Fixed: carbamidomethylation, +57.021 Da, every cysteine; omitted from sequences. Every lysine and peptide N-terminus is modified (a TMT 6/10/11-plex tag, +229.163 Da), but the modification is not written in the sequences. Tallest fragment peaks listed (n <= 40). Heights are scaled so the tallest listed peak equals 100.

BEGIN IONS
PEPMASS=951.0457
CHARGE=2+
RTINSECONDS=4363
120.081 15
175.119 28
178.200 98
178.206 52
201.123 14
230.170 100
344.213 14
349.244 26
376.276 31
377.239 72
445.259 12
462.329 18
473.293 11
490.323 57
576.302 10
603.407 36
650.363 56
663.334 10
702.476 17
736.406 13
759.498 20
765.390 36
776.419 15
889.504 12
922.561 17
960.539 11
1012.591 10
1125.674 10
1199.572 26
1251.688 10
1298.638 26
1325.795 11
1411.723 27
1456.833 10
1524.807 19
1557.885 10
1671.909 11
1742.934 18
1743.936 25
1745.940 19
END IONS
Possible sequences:
  NTMSLLAANNLLAGLR - 0.99
Modifications: only the fixed ones
Theoretical neutral mass: 1900.0767 Da
Explained intensity: 25%
Protein's organism: Mus musculus
Order taken from the database: A8-L15
Annotated peaks: 175.119 is y1, 230.170 is intact tag, 344.213 is b1, 445.259 is b2, 576.302 is b3, 663.334 is b4, 776.419 is b5, 889.504 is b6, 960.539 is b7, 1012.591 is y10, 1125.674 is y11, 1325.795 is y13, 1456.833 is y14, 1557.885 is y15

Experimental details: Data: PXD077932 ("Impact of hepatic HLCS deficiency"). The material is from Mus musculus. The proteins underwent trypsin digestion. Fragment spectra were generated by HCD and measured on Orbitrap Fusion Lumos.